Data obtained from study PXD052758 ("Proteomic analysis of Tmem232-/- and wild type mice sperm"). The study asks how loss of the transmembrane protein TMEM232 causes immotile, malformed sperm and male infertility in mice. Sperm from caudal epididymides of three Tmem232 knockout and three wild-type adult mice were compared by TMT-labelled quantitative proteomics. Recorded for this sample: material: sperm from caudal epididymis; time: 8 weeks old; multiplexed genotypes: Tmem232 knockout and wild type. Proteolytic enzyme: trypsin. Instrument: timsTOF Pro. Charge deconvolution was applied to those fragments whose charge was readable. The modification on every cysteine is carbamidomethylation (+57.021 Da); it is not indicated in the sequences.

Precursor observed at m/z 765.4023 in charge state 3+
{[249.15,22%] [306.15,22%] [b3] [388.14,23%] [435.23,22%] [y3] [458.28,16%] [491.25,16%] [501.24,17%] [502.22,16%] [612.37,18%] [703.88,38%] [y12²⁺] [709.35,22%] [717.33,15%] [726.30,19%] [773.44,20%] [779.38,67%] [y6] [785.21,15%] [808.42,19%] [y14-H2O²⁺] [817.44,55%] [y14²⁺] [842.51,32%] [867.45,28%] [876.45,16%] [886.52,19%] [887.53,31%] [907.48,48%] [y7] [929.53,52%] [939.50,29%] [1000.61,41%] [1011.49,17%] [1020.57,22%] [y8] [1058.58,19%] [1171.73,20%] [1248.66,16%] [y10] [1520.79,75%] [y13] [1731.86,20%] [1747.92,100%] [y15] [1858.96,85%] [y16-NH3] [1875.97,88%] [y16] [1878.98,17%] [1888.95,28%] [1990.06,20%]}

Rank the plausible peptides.
- AAYLQNLNSADLLKALCYPR: 99%

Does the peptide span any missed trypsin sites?
1; cleavage was missed after K14.

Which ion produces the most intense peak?
m/z 1747.92 corresponds to y15, i.e. the last 15 residues (NLNSADLLKALCYPR), charge 1+.